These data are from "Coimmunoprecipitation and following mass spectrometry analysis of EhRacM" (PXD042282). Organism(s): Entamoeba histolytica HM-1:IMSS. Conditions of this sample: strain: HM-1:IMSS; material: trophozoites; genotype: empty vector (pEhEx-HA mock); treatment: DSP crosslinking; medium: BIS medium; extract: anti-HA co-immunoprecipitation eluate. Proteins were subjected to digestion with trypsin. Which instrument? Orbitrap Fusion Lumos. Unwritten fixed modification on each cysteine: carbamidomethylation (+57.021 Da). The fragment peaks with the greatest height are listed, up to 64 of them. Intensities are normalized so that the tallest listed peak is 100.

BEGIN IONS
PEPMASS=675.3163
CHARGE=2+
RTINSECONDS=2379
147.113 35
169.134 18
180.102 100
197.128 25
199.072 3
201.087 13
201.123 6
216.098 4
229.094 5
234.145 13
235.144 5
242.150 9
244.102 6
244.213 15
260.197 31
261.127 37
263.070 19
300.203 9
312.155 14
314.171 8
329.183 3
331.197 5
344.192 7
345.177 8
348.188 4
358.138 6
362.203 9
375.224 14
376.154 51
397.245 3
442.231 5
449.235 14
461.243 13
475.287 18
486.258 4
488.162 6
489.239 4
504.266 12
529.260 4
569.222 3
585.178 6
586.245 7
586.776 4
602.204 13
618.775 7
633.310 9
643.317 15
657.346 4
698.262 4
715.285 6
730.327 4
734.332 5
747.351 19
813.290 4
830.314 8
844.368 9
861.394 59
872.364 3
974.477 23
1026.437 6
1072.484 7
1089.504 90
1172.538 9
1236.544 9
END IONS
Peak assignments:
147.113 y1
260.197 y2
375.224 y3
504.266 y4
633.310 y5
747.351 y6
861.394 y7
974.477 y8
1089.504 y9
1236.544 y10
618.775 y10++
261.127 b2
376.154 b3
489.239 b4
486.258 y4-H2O
730.327 y6-NH3
844.368 y7-NH3
1072.484 y9-NH3
1172.538 y10-CH4SO
586.776 y10-CH4SO++
197.128 b2-CH4SO
312.155 b3-CH4SO
1026.437 b9-CH4SO
461.243 a4
643.317 parent-CH4SO++
229.094 internal-NN
263.070 internal-M[Oxidation]D
358.138 internal-NNE
488.162 internal-NEED
Proposed sequence: LM[Oxidation]DINNEEDIK (confidence 0.99)
Molecular formula: C55H92N14O23S
Theoretical neutral mass: 1348.6180 Da
Matched intensity: 61%
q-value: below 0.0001
From protein: Lysine--tRNA ligase (EHI_047810, C4M7X2)
Location: 306-316
Observed mass: 1348.618 Da
Residues the ladder does not order: none